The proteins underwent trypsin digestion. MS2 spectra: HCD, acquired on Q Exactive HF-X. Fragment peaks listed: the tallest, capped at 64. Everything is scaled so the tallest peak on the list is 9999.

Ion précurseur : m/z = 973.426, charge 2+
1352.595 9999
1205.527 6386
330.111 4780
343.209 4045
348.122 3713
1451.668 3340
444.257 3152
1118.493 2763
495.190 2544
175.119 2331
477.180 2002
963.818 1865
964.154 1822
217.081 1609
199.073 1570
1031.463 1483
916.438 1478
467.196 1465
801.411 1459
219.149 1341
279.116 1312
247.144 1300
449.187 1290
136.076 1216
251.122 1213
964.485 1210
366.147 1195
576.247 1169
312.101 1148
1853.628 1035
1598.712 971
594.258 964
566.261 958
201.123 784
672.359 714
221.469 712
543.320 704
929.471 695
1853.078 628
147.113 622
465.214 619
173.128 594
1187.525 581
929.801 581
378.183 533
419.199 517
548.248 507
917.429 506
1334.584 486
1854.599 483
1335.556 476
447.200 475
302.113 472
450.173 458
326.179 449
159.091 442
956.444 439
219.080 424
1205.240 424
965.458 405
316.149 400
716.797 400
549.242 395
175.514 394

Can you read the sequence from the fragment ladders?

From precursor m/z 973.426 and charge 2+, the neutral mass comes to 1944.837 Da.

The y ladder begins at 19.018 (water plus a proton) and is read from the C-terminus:
y1 175.119: +156.101 = R
y3 343.209: +168.090 = maybe A + P; order not shown
y4 444.257: +101.048 = T
y5 543.320: +99.063 = V
y6 672.359: +129.039 = E
y7 801.411: +129.052 = E
y8 916.438: +115.027 = D
y9 1031.463: +115.025 = D
y10 1118.493: +87.030 = S
y11 1205.527: +87.034 = S
y12 1352.595: +147.068 = F
y13 1451.668: +99.073 = V
Remainder from the last y ion to MH+: 494.18 = a gap that this step does not resolve

b series read N-terminus first; origin at a proton (1.007):
b2 217.081: +216.074 = maybe C + L/I, or D + T, or E + S; order not shown
b3 348.122: +131.041 = M
b4 495.190: +147.068 = F
b5 594.258: +99.068 = V

Result: <216.074>MFVFSSDDEEVT<168.090>R, incomplete where a mass is shown.

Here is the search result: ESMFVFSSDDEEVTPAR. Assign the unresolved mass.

ES weighs 216.075, for the gap of 216.074.
PA weighs 168.090, for the gap of 168.090.
Whole peptide: calculated 1944.841 Da, measured 1944.837.

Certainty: 0.99
Fragment annotation:
173.128: internal-VT-CO
175.119: y1
199.073: b2-H2O
201.123: internal-VT
217.081: b2
219.080: internal-SM
219.149: internal-FV-CO
247.144: internal-FV
251.122: internal-MF-CO
279.116: internal-MF
326.179: y3-NH3
330.111: b3-H2O
343.209: y3
348.122: b3
366.147: internal-SMF
378.183: internal-MFV
444.257: y4
465.214: internal-SMFV
467.196: a4
477.180: b4-H2O
495.190: b4
543.320: y5
566.261: a5
576.247: b5-H2O
594.258: b5
672.359: y6
801.411: y7
916.438: y8
1031.463: y9
1118.493: y10
1187.525: y11-H2O
1205.527: y11
1334.584: y12-H2O
1335.556: y12-NH3
1352.595: y12
1451.668: y13